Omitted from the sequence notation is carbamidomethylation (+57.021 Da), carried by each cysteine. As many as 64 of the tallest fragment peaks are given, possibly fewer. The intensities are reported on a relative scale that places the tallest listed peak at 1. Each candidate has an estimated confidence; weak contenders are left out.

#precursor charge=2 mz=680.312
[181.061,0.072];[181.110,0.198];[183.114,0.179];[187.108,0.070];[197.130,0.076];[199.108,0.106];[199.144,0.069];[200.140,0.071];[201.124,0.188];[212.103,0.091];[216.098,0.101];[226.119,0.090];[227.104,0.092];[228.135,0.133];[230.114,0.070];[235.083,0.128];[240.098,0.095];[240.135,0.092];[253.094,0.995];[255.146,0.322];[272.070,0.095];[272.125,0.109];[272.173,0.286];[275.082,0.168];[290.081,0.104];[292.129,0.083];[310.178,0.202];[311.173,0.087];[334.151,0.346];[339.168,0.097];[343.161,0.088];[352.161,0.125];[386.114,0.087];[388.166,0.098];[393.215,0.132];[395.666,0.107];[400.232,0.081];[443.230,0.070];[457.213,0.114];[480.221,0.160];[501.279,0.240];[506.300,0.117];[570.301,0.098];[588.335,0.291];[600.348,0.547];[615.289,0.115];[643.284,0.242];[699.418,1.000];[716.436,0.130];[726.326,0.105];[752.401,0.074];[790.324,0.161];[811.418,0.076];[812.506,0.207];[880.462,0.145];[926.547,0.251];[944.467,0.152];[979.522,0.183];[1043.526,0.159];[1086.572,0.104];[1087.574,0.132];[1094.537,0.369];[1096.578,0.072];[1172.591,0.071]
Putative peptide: HDVGAYM[Oxidation]LM[Oxidation]YK
Chance of being right: 0.99
Chemical formula: C60H90N14O18S2; Calculated monoisotopic mass: 1358.5999 Da; Explained intensity: 34%; Backbone bonds with an ion: 7 of 10; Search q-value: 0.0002; Observed mass: 1358.609 Da; Residues whose order the peaks leave open: H1-D2, G4-A5, Y10-K11
Fragment assignments:
228.135 → internal VGA
235.083 → b2-18
253.094 → b2
272.125 → internal DVG
292.129 → internal GAY
310.178 → y2
334.151 → b3-18
343.161 → internal DVGA
352.161 → b3
393.215 → y3-64
395.666 → b7^2
457.213 → y3
480.221 → b5
506.300 → y4-64
570.301 → y4
615.289 → a6
643.284 → b6
726.326 → b7-64
790.324 → b7
1043.526 → y9-64

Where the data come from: Sample species: Homo sapiens. Sample conditions: material: cells (anti-HA immunoprecipitate); genotype: HA-iRhom2 wild type; treatment: KRAS G12V expression; medium: DMEM high glucose with 10% FBS; extract: anti-HA pull-down, on-bead tryptic digest. Proteolysis was carried out with trypsin. MS2 spectra: HCD, acquired on Q Exactive.